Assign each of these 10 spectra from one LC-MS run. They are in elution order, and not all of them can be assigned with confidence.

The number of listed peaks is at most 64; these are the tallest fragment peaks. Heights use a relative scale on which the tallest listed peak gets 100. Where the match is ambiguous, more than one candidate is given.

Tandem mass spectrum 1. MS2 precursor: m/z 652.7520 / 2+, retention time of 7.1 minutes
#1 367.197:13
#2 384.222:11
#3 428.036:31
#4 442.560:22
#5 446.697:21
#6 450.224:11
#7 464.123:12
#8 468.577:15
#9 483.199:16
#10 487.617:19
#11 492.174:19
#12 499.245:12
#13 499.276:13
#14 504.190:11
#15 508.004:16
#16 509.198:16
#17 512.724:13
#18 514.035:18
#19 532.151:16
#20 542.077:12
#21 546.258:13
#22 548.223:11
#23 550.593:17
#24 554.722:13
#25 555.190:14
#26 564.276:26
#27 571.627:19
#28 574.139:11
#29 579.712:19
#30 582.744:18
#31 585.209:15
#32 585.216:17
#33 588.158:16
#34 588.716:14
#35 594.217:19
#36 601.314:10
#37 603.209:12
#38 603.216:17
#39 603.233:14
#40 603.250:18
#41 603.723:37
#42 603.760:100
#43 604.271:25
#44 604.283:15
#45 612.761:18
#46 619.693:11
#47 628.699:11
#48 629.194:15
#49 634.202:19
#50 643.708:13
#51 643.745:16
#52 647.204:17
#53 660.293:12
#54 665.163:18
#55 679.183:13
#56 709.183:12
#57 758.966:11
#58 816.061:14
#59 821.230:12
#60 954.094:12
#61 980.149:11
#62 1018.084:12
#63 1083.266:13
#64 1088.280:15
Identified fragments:
mz,ion
660.293,y6
504.190,y9-H3PO4++
492.174,b9-H2O++
603.760,prec-H3PO4++
643.745,prec-H2O++
Leading candidate: AKS[Phospho]PT[Phospho]PDGSER (0.55)

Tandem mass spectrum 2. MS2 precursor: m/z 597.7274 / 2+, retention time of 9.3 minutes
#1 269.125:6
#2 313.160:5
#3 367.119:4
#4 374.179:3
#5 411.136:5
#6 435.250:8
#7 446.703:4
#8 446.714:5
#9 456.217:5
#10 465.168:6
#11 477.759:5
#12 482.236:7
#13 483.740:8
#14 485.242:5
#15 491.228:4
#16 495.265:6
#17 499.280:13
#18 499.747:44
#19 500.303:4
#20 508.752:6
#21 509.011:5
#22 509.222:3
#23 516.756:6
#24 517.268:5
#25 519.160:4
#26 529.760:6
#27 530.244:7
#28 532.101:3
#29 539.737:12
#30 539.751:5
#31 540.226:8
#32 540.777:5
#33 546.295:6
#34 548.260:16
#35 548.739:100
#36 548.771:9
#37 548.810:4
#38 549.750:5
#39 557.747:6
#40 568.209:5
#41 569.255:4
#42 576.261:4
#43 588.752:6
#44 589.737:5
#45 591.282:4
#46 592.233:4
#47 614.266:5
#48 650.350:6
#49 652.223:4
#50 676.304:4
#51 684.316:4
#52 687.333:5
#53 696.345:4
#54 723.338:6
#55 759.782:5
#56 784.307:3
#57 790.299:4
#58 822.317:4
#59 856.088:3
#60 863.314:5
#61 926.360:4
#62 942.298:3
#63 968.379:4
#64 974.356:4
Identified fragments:
mz,ion
784.307,y6
411.136,b3
313.160,b3-H3PO4
548.739,prec-H3PO4++
Leading candidate: RSS[Phospho]HGS[Phospho]FTR (0.25); alternatively RS[Phospho]SHGS[Phospho]FTR (0.20); alternatively RSS[Phospho]HGSFT[Phospho]R (0.10); alternatively RS[Phospho]SHGSFT[Phospho]R (0.05)

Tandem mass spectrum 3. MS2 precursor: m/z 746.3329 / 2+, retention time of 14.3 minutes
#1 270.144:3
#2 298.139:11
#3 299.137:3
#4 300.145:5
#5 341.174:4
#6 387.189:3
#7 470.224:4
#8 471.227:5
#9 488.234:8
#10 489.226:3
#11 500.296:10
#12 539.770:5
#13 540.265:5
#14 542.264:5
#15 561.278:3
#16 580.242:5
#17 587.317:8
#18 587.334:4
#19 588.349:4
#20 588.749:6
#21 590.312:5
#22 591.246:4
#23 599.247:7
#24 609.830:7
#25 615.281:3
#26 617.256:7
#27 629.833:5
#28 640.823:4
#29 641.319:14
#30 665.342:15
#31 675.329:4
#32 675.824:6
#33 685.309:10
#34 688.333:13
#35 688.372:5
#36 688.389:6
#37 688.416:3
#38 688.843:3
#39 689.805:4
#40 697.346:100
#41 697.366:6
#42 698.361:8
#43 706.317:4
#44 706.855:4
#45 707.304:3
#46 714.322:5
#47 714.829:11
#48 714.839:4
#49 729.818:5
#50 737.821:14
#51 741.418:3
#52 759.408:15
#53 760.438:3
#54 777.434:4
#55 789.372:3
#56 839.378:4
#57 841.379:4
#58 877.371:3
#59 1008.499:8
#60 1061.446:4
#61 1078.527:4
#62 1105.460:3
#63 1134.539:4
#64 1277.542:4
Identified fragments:
mz,ion
685.309,y6
1105.460,y10
588.749,y11++
1277.542,y12
689.805,y13++
387.189,b4
488.234,b5
706.317,b7
500.296,y5-H3PO4
587.334,y6-H3PO4
688.372,y7-H3PO4
759.408,y8-H3PO4
839.378,y8-H2O
1078.527,y11-H3PO4
539.770,y11-H3PO4++
580.242,y11-NH3++
640.823,y13-H3PO4++
298.139,b3-H2O
470.224,b5-H2O
617.256,b6-H2O
697.346,prec-H3PO4++
737.821,prec-NH3++
Leading candidate: [Acetyl]-ATTATM[Oxidation]ATSGS[Phospho]ARK (0.85); alternatively [Acetyl]-ATTATM[Oxidation]ATS[Phospho]GSARK (0.15)

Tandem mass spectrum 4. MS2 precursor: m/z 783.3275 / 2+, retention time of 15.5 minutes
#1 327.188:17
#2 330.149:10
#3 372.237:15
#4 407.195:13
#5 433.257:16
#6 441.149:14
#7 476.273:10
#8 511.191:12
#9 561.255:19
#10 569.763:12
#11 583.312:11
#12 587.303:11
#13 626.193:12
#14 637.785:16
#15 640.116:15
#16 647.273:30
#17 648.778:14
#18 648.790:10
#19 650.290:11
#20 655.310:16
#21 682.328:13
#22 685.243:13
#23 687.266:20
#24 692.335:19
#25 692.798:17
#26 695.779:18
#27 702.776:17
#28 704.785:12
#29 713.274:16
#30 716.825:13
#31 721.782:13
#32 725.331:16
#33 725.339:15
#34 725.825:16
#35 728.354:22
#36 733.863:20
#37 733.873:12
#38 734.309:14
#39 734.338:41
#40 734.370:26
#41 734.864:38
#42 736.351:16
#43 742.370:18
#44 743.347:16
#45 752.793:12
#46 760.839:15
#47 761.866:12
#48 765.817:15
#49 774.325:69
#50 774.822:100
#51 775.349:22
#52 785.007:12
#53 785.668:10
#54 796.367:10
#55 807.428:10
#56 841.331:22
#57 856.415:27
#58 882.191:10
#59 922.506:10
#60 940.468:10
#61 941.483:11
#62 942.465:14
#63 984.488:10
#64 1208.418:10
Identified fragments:
mz,ion
476.273,y4
742.370,y6
940.468,y8
561.255,y9++
647.273,y11++
626.193,b6
587.303,y5-H2O
725.339,y6-NH3
569.763,y10-H3PO4++
655.310,y12-H3PO4++
695.779,y12-NH3++
734.338,prec-H3PO4++
774.325,prec-H2O++
774.822,prec-NH3++
Leading candidate: ASNGDT[Phospho]PTHEDLTK (0.95)

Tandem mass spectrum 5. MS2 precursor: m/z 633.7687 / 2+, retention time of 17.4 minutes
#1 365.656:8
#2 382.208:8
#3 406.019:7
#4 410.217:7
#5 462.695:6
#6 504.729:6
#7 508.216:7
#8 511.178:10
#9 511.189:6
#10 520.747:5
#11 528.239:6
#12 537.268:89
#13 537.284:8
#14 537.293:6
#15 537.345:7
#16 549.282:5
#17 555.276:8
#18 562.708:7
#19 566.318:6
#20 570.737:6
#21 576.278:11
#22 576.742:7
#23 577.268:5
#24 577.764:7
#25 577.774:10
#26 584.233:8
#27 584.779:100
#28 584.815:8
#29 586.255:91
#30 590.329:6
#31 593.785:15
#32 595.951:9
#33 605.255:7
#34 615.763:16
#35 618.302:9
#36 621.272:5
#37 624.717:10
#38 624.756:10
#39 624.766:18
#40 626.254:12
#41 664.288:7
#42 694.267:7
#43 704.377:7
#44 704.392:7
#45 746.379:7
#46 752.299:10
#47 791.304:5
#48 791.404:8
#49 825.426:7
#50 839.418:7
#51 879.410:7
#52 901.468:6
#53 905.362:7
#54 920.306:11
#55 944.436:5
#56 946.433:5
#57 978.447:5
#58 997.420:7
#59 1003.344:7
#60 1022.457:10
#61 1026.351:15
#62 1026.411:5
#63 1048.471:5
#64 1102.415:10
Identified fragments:
mz,ion
590.329,y5
704.377,y6
576.742,y10++
605.255,y11++
920.306,b9
511.178,b10++
1003.344,b10-H2O
1022.457,b11-H3PO4
1102.415,b11-H2O
584.779,prec-H3PO4++
624.766,prec-H2O++
Leading candidate: GGSGS[Phospho]HNWGTVK (0.70); alternatively GGS[Phospho]GSHNWGTVK (0.25)

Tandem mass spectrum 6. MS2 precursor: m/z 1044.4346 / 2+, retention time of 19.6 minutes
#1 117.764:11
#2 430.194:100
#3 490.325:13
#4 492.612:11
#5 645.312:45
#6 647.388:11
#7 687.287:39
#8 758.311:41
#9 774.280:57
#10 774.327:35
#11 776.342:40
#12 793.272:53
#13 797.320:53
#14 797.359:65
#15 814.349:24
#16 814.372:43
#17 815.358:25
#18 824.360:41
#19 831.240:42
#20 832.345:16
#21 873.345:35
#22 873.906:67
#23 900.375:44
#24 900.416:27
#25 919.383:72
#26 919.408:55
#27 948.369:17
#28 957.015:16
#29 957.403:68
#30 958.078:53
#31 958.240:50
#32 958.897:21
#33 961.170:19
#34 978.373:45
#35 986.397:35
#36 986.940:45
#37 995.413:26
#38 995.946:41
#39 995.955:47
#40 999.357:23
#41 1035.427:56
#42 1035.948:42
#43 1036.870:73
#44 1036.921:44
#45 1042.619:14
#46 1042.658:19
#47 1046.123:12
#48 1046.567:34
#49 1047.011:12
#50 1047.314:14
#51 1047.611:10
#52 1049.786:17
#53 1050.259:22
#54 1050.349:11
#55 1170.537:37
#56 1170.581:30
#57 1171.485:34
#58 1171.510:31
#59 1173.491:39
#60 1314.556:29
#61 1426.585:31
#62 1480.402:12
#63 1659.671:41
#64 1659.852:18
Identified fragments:
mz,ion
814.349,y6
986.397,y8
957.403,y18++
430.194,b5
774.327,b8
797.320,y6-NH3
824.360,y16-H3PO4++
900.375,b10-H2O
1035.427,prec-H2O++
815.358,y6 isotope
Leading candidate: SSPASSQEGSPSGDQQFS[Phospho]PK (0.90)

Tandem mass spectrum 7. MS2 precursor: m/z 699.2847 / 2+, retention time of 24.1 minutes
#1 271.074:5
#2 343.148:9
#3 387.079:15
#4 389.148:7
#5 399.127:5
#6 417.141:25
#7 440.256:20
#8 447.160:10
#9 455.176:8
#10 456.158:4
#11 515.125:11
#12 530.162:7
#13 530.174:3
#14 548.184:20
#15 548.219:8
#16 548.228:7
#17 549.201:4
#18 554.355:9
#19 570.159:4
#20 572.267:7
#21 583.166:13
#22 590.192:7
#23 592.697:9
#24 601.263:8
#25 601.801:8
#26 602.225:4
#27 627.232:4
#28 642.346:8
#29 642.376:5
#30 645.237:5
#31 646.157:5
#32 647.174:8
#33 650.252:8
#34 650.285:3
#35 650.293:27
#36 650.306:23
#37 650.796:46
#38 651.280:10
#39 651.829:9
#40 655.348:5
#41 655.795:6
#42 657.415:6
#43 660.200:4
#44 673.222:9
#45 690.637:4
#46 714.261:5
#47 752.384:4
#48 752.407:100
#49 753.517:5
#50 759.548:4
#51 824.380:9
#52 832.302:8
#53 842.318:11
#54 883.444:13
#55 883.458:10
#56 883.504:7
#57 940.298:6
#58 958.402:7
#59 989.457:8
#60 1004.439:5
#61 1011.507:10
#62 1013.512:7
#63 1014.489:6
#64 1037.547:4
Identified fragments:
mz,ion
440.256,y4
655.348,y6
752.407,y7
883.444,y8
572.267,y10++
515.125,b4
646.157,b5
417.141,b4-H3PO4
548.184,b5-H3PO4
645.237,b6-H3PO4
940.298,b8-H2O
650.293,prec-H3PO4++
Leading candidate: SS[Phospho]MEMPSQPAPR (0.45); alternatively S[Phospho]SMEMPSQPAPR (0.45)

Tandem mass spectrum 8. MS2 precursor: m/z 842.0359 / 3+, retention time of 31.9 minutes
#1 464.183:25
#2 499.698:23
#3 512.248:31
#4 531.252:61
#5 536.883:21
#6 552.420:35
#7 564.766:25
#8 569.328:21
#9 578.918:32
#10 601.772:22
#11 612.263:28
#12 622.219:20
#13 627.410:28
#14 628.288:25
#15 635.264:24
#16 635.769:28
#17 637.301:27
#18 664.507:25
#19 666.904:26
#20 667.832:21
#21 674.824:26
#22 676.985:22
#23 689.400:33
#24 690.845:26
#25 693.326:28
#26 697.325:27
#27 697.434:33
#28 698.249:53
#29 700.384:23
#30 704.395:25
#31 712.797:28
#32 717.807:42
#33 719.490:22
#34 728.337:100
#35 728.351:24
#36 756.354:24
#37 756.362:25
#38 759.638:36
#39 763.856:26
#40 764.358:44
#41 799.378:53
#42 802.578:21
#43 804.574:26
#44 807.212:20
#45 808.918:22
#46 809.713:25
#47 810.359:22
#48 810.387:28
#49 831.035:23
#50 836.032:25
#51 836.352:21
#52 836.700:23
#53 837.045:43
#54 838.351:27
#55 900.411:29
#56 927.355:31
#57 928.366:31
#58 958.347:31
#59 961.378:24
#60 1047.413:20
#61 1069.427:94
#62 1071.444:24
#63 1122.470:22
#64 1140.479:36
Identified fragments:
mz,ion
531.252,y5
698.249,y6
927.355,y8
464.183,y8++
499.698,y9++
1069.427,y10
1140.479,y11
569.328,b6
728.337,y7-H3PO4
900.411,y9-H3PO4
1122.470,y11-H2O
763.856,y15-H3PO4++
836.032,prec-H2O+++
836.352,prec-NH3+++
764.358,y15-H3PO4++ isotope
928.366,y8 isotope
Leading candidate: LGLGLDDESNNQQAAATQS[Phospho]PGDSR (0.90)

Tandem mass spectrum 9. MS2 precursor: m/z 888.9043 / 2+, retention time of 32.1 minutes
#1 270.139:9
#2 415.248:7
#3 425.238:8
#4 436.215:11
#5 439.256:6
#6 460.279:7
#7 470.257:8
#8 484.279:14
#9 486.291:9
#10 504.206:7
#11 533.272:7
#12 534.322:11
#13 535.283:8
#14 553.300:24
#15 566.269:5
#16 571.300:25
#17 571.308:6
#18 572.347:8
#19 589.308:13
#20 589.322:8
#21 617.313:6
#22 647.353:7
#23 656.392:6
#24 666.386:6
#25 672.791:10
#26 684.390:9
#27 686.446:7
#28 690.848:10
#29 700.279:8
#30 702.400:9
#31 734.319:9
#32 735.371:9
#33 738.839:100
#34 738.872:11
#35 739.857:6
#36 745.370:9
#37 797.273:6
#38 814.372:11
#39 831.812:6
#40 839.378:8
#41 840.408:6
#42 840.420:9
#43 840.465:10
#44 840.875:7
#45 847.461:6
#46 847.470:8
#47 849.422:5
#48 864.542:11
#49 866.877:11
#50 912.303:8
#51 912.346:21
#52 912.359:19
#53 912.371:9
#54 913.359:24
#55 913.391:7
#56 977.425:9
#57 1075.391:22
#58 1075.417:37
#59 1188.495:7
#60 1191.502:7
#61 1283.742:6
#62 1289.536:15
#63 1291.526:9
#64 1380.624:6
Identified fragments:
mz,ion
533.272,y5
912.346,y8
1075.417,y9
1188.495,y10
1289.536,y11
839.378,y15++
589.322,b6
702.400,b7
797.273,y7-H2O
814.372,y8-H3PO4
977.425,y9-H3PO4
739.857,y14-H3PO4++
470.257,b5-H2O
571.308,b6-H2O
684.390,b7-H2O
847.461,b8-H2O
Leading candidate: VTSSITIYPS[Phospho]DSSSPR (0.60); alternatively VTSSITIYPSDSSS[Phospho]PR (0.15); alternatively VTSSITIYPSDSS[Phospho]SPR (0.05); alternatively VTSSITIYPSDS[Phospho]SSPR (0.05)

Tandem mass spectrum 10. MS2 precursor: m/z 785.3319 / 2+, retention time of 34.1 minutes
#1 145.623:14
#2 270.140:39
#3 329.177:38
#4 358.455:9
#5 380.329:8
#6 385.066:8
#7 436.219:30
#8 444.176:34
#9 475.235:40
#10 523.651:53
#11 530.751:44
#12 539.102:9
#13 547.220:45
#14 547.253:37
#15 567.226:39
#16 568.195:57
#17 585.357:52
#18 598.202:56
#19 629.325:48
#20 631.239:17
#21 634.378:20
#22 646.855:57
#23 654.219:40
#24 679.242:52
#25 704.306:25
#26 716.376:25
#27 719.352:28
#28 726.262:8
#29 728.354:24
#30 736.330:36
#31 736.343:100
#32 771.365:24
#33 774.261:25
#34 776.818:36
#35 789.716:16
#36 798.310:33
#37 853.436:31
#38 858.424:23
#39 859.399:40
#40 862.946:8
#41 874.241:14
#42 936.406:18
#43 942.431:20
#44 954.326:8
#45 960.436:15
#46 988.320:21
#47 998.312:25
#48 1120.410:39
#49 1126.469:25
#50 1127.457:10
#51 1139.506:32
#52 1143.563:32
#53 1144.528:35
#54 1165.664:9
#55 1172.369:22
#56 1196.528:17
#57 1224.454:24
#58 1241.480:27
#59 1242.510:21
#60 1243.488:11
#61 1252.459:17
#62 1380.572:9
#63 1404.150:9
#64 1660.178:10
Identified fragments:
mz,ion
771.365,y6
858.424,y7
1126.469,y9
1241.480,y10
329.177,b3
1120.410,b10
942.431,y8-NH3
1224.454,y10-NH3
736.343,prec-H3PO4++
776.818,prec-NH3++
Leading candidate: NTIDS[Phospho]TSSFSQFR (0.40); alternatively NTIDSTS[Phospho]SFSQFR (0.35); alternatively NTIDST[Phospho]SSFSQFR (0.10)

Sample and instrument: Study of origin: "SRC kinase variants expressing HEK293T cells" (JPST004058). Species sampled: Homo sapiens. Recorded for this sample: strain: HEK293T; material: cell lysate; extract: TiO2 phosphopeptide enrichment. Proteolysis: trypsin.